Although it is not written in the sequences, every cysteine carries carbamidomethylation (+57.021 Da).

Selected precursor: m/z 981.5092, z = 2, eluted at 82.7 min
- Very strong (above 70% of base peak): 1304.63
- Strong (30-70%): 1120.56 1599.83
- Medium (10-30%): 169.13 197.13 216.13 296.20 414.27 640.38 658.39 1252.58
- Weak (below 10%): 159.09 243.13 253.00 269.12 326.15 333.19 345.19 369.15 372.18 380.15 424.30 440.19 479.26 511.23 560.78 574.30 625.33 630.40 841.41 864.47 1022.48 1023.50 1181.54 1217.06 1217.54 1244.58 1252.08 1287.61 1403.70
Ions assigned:
m/z 333.19: y2 +WK
m/z 1304.63: y11
m/z 1403.70: y12 +V
m/z 1599.83: y14 +PV
m/z 864.47: y15++ +K
m/z 658.39: b6
m/z 1287.61: y11-NH3
m/z 345.19: b3-H2O
m/z 640.38: b6-H2O
m/z 630.40: a6
m/z 296.20: internal PVV
m/z 424.30: internal KPVV
m/z 625.33: internal PGQTIQ
m/z 159.09: immonium W
Proposed sequence: FSKPVVPGQTIQTDMWK (prob. 90%)
Modifications: none
Matched intensity: 48%
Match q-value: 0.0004
Protein match: Peroxisomal multifunctional enzyme type 2 (NEMVEDRAFT_v1g217427, A7STV7)
Taxon: Nematostella vectensis
Measured neutral mass: 1961.004 Da

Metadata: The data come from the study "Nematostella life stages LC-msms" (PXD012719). The sample is from Nematostella vectensis. Digested with trypsin. Spectra from Q Exactive, fragmentation method HCD.